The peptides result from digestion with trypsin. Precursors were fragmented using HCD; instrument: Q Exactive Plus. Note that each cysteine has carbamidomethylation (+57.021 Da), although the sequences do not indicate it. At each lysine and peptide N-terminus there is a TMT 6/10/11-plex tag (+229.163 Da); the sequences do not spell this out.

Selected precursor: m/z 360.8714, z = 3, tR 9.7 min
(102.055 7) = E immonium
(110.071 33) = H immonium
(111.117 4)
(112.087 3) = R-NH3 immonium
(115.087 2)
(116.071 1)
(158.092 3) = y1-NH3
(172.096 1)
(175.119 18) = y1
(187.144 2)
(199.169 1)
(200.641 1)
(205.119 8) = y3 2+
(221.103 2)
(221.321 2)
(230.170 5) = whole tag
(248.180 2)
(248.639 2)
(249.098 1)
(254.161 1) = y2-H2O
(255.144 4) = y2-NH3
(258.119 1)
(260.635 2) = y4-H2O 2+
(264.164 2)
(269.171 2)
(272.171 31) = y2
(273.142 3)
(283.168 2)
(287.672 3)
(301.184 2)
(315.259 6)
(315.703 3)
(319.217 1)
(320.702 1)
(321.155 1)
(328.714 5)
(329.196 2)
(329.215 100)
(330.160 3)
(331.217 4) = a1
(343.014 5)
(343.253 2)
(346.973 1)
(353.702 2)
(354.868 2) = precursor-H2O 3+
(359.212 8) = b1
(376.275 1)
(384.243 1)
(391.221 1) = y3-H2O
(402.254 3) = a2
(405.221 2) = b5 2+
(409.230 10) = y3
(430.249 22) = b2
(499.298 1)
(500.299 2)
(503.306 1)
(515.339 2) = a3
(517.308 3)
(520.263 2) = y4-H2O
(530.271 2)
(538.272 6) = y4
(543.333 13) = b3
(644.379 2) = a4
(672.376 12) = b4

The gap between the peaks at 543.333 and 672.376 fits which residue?
They sit 129.043 apart, and that matches glutamate (E) (residue mass 129.043).

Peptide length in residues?
It contains 7 residues.

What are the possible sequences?
EALEHPR
Reliability: 0.99